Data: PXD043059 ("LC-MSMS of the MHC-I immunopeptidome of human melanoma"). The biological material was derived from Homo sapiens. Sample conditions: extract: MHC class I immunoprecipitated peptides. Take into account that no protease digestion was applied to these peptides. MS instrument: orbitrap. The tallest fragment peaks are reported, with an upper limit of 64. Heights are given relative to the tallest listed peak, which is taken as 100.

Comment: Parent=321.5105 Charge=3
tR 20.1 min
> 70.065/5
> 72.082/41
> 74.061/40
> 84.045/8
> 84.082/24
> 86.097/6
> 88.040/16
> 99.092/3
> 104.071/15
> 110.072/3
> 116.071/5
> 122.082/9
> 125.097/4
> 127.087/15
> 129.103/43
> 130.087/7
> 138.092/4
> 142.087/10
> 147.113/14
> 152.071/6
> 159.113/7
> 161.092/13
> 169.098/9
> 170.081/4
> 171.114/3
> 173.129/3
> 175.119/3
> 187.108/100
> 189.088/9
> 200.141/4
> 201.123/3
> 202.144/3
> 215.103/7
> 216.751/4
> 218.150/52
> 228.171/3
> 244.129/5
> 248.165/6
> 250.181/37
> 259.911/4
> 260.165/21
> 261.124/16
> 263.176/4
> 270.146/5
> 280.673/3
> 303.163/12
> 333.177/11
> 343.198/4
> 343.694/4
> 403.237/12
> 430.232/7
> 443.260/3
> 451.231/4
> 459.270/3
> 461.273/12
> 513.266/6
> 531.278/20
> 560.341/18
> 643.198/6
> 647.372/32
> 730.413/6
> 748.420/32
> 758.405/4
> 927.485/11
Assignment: DVTSVKDAK
Match confidence: confident, 99%
Other contenders: nothing close
PTMs: none | Precursor mass error: +1.7 ppm | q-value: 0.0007 | Neutral mass: 961.510 Da
Ions assigned: V immonium (72.082) | y1 2+ (74.061) | K-NH3 immonium (84.082) | a1 (88.040) | y1-H2O (129.103) | y1-NH3 (130.087) | y1 (147.113) | internal TS-CO (161.092) | a2 (187.108) | internal TS (189.088) | y2-H2O (200.141) | y2-NH3 (201.123) | b2 (215.103) | y2 (218.150) | internal VK (228.171) | internal KD (244.129) | y5 2+ (280.673) | y3 (333.177) | internal VKD (343.198) | internal SVKD (430.232) | y4-H2O (443.260) | y4 (461.273) | y5 (560.341) | y6 (647.372) | y7-H2O (730.413) | y7 (748.420)